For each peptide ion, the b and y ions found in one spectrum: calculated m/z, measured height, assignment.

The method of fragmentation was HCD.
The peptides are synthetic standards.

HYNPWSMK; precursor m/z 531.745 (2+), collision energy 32
> 147.113|66 = y1+
> 278.153|42 = y2+
> 301.130|100 = b2+
> 349.656|8 = b5++
> 365.185|53 = y3+
> 393.172|5 = b6++
> 415.172|45 = b3+
> 512.225|8 = b4+
> 551.265|13 = y4+
> 648.317|84 = y5+
> 698.305|14 = b5+
> 762.360|83 = y6+
> 785.337|23 = b6+
> 916.377|11 = b7+
> 925.424|98 = y7+

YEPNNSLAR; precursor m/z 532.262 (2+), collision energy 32
> 175.119|4 = y1+
> 246.156|4 = y2+
> 293.113|18 = b2+
> 359.240|4 = y3+
> 386.209|100 = y7++
> 446.272|7 = y4+
> 560.315|16 = y5+
> 674.358|21 = y6+
> 771.411|90 = y7+
> 900.453|2 = y8+

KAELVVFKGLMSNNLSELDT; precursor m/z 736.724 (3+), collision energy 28
> 120.066|71 = y1+
> 200.139|16 = b2+
> 235.092|89 = y2+
> 329.182|11 = b3+
> 348.177|18 = y3+
> 442.266|22 = b4+
> 541.334|65 = b5+
> 543.340|11 = b10++
> 608.860|18 = b11++
> 640.403|60 = b6+
> 709.397|31 = b13++
> 711.351|5 = y13++
> 766.419|91 = b14++
> 787.471|33 = b7+
> 822.961|65 = b15++
> 866.477|40 = b16++
> 930.998|100 = b17++
> 987.540|36 = b18++
> 1045.054|25 = b19++

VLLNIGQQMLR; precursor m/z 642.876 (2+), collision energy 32
> 175.119|10 = y1+
> 213.160|50 = b2+
> 288.203|5 = y2+
> 326.244|7 = b3+
> 419.243|5 = y3+
> 440.287|13 = b4+
> 480.258|1 = y8++
> 536.800|3 = y9++
> 547.302|8 = y4+
> 553.371|4 = b5+
> 675.361|10 = y5+
> 732.382|100 = y6+
> 845.466|34 = y7+
> 959.509|56 = y8+
> 1072.593|46 = y9+
> 1185.677|3 = y10+

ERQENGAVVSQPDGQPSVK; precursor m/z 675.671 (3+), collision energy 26
> 147.113|2 = y1+
> 393.180|8 = b7++
> 414.210|34 = b3+
> 430.266|11 = y4+
> 442.715|19 = b8++
> 478.246|3 = y9++
> 492.249|16 = b9++
> 521.762|3 = y10++
> 535.765|8 = b10++
> 571.296|3 = y11++
> 599.794|5 = b11++
> 615.346|6 = y6+
> 657.295|2 = b5+
> 714.317|1 = b6+
> 730.373|4 = y7+
> 785.354|21 = b7+
> 827.426|100 = y8+
> 884.422|47 = b8+
> 955.484|5 = y9+
> 983.490|17 = b9+
> 1042.516|18 = y10+
> 1070.522|5 = b10+
> 1141.585|5 = y11+
> 1198.581|12 = b11+

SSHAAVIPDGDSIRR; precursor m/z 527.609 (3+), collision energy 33
> 175.071|2 = b2+
> 175.119|21 = y1+
> 266.172|38 = y4++
> 312.130|43 = b3+
> 352.196|88 = y6++
> 383.167|28 = b4+
> 409.709|19 = y7++
> 454.204|20 = b5+
> 458.236|83 = y8++
> 514.778|20 = y9++
> 531.336|11 = y4+
> 553.273|21 = b6+
> 564.312|25 = y10++
> 599.831|84 = y11++
> 635.349|100 = y12++
> 666.357|9 = b7+
> 703.385|9 = y6+
> 703.879|7 = y13++
> 818.411|6 = y7+
> 915.464|15 = y8+